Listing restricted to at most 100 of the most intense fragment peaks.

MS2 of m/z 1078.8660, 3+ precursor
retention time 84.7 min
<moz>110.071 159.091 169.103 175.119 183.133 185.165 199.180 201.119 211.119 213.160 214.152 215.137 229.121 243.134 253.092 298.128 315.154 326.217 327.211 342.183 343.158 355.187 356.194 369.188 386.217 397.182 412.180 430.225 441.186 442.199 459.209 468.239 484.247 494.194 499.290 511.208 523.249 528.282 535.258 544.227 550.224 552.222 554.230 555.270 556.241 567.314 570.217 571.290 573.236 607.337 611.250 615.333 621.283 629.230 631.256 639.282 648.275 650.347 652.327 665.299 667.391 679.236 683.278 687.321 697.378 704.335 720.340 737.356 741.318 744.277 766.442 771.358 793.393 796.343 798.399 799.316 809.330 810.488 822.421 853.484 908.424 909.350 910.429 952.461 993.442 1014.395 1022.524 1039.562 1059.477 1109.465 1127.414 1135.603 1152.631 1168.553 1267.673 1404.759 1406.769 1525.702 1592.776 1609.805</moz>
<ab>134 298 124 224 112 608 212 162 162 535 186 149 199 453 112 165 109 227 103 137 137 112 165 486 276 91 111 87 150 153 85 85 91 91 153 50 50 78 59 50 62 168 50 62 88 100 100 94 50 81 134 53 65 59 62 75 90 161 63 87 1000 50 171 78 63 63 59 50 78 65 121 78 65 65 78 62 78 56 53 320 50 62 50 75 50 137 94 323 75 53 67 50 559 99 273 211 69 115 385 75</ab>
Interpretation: VILEVNSWQSEDLEGMHDIWSVPALPNR [0.90]
Monoisotopic mass: 3233.5815 Da | Observed mass: 3233.576 Da | Residues the ladder does not order: V1-I2, L3-E14, G15-M16, P23-A24, P26-N27
Annotated peaks:
175.119 y1
386.217 y3
499.290 y4
667.391 y6
766.442 y7
853.484 y8
1039.562 y9
1152.631 y10
1267.673 y11
1404.759 y12
1592.776 y14
213.160 b2
369.188 y3-NH3
650.347 y6-NH3
1022.524 y9-NH3
1135.603 y10-NH3
185.165 a2
215.137 internal LE-CO
243.134 internal LE
253.092 internal HD
343.158 internal EVN
110.071 Imm-H
159.091 Imm-W

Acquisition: This sample is of Corynebacterium glutamicum ATCC 13032 origin. The study examines how the soil bacterium Corynebacterium glutamicum adjusts its proteome to iron limitation during growth in glucose minimal medium. Wild-type cells were grown with regular (36 µM) or low (1 µM) iron in biological triplicates, with technical replicates, and harvested in late exponential phase. They were analysed by shotgun nanoLC-MS/MS and SWATH-MS quantification. Sample details: strain: ATCC 13032; genotype: wild type; material: cells; medium: glucose minimal medium; time: late exponential phase; treatment: regular iron; dose: 36 µM iron. Digestion enzyme: trypsin. Acquisition instrument: TripleTOF 6600.